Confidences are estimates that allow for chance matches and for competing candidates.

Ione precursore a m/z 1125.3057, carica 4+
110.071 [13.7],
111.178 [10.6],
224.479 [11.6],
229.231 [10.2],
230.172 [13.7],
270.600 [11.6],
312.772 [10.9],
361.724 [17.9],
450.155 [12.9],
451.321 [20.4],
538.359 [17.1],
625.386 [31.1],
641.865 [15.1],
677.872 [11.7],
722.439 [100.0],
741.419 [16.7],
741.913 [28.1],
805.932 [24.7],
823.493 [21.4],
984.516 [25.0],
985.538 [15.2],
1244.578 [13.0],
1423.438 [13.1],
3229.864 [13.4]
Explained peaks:
y1 +K(+304.21)	451.321
y2 +S	538.359
y3 +S	625.386
y4 +P	722.439
y4(2+)	361.724
y5 +T	823.493
b9(2+)	641.865
b11(2+) +AQ	741.419
b12(2+) +E	805.932
imm. H	110.071
Best candidate: (+304.21)-RVTFSATSQAQELQDPSQHSYYDSGLEESETPSSK(+304.21)
Confidence: toss-up, 60%
Observed mass: 4497.194 Da

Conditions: Species of origin: Mus musculus. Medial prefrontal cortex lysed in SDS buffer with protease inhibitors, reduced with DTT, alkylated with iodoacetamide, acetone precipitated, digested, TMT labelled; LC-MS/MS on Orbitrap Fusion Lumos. Experimental condition: material: medial prefrontal cortex. The protease used was trypsin. Which instrument? Orbitrap Fusion Lumos.